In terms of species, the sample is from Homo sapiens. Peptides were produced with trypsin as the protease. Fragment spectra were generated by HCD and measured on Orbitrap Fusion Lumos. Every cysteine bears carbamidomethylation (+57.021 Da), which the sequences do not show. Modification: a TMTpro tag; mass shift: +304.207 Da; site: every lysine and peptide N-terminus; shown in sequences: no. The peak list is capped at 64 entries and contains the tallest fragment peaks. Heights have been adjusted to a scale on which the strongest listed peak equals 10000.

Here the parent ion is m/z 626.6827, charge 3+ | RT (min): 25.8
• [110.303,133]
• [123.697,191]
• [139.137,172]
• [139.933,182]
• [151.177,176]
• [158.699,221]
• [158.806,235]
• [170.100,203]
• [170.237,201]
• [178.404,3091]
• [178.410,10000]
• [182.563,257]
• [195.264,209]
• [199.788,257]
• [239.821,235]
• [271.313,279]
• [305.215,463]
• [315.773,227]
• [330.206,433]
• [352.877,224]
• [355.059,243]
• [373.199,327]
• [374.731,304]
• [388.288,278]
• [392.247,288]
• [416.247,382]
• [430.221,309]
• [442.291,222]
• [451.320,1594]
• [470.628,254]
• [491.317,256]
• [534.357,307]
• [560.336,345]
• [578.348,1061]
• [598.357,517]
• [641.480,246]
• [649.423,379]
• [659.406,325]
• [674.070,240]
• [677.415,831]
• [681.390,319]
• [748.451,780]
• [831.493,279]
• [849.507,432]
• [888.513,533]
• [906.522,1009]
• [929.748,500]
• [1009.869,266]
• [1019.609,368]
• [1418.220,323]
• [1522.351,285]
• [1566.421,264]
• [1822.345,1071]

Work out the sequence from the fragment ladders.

Precursor at m/z 626.6827 and 3+, hence neutral mass 1877.026 Da.

From the N-terminus, the b series, with one proton (1.007) as its origin:
b1 392.247: +391.240 = S with the terminal +304.21
b2 491.317: +99.070 = V
b3 578.348: +87.031 = S
b4 677.415: +99.067 = V
b5 748.451: +71.036 = A
b6 849.507: +101.056 = T
b7 906.522: +57.015 = G
b8 1019.609: +113.087 = L/I
Gap between the last b ion and the whole peptide (MH+, less water): 840.41 = a stretch that the mass alone does not identify

That gives SVSVATGL[840.41 Da]; these steps do not settle the rest. Leu and Ile weigh the same, so both are written L.

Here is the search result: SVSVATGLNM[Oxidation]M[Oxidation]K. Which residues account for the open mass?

- NM[Oxidation]M[Oxidation]K[TMTpro]: calculated 840.416, observed 840.41
Its calculated mass is 1877.025 Da, and the precursor gives 1877.026.

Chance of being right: 0.99
Peak labels: y1+ at 451.320, y2+ at 598.357, y3++ at 373.199, y4++ at 430.221, b1+ at 392.247, b2+ at 491.317, b3+ at 578.348, b4+ at 677.415, b5+ at 748.451, b6+ at 849.507, b7+ at 906.522, b8+ at 1019.609, y2-CH4SO+ at 534.357, y3-CH4SO+ at 681.390, b3-H2O+ at 560.336, b4-H2O+ at 659.406, b6-H2O+ at 831.493, b7-H2O+ at 888.513, a4+ at 649.423, intact tag at 305.215